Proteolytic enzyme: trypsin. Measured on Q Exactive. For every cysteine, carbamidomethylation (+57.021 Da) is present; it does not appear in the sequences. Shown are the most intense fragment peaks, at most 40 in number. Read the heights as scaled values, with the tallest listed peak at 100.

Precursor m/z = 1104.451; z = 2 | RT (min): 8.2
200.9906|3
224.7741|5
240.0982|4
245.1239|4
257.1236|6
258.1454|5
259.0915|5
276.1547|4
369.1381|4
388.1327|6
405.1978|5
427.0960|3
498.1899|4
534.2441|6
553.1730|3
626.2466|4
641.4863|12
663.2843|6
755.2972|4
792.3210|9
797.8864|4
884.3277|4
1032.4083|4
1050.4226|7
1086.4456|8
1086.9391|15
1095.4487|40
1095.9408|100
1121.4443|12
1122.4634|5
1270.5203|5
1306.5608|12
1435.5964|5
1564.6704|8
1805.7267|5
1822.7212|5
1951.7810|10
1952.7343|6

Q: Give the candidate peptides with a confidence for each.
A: QQEEEEEGKAEEEEEEEK 99%

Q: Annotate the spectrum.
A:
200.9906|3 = unknown
224.7741|5 = unknown
240.0982|4 = b2-17
245.1239|4 = unknown
257.1236|6 = b2
258.1454|5 = y2-18
259.0915|5 = int(EE)
276.1547|4 = y2
369.1381|4 = b3-17
388.1327|6 = int(EEE)
405.1978|5 = y3
427.0960|3 = unknown
498.1899|4 = b4-17
534.2441|6 = y4
553.1730|3 = unknown
626.2466|4 = b5-18
641.4863|12 = unknown
663.2843|6 = y5
755.2972|4 = b6-18
792.3210|9 = y6
797.8864|4 = unknown
884.3277|4 = b7-18
1032.4083|4 = y8-18
1050.4226|7 = y8
1086.4456|8 = unknown
1086.9391|15 = unknown
1095.4487|40 = parent-18^2
1095.9408|100 = parent-17^2
1121.4443|12 = y9
1122.4634|5 = unknown
1270.5203|5 = b11-17
1306.5608|12 = y11
1435.5964|5 = y12
1564.6704|8 = y13
1805.7267|5 = y15-17
1822.7212|5 = y15
1951.7810|10 = y16
1952.7343|6 = unknown

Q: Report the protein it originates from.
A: Caldesmon 1 (CALD1, A0A8I3RXG5), residues 186 to 203; it is shared, with other genes numbering 4.

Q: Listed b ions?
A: b2.

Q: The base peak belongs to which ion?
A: m/z 1095.9408 is assigned as parent-17^2, that is, the whole peptide after loss of ammonia.

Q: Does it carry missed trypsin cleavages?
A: The peptide has 1, after K9.